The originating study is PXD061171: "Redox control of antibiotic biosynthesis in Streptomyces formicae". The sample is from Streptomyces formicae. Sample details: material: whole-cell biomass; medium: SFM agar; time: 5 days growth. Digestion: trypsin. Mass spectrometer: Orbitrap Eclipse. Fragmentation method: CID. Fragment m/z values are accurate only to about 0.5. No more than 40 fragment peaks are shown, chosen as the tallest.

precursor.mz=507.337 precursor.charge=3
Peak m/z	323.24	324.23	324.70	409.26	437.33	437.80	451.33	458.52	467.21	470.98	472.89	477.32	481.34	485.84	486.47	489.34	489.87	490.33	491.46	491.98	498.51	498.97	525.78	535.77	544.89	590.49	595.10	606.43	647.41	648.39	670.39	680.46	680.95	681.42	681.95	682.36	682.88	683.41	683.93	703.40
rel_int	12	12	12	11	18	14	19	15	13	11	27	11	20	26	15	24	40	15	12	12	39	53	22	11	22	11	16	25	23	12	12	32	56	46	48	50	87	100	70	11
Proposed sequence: (tmtpro)-RLLWPVK(tmtpro) [probable]
Chemical formula: C61[13C]14H124N14[15N]4O14 | Theoretical neutral mass: 1518.9895 Da | Intensity explained: 9% | Backbone bonds with an ion: 3 of 6 | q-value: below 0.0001 | Species: Streptomyces formicae | Residues whose order the peaks leave open: R1-W4
Assigned peaks: 437.33 (b4²⁺), 451.33 (y1), 485.84 (b5²⁺), 647.41 (y3), 648.39 (y3 13C)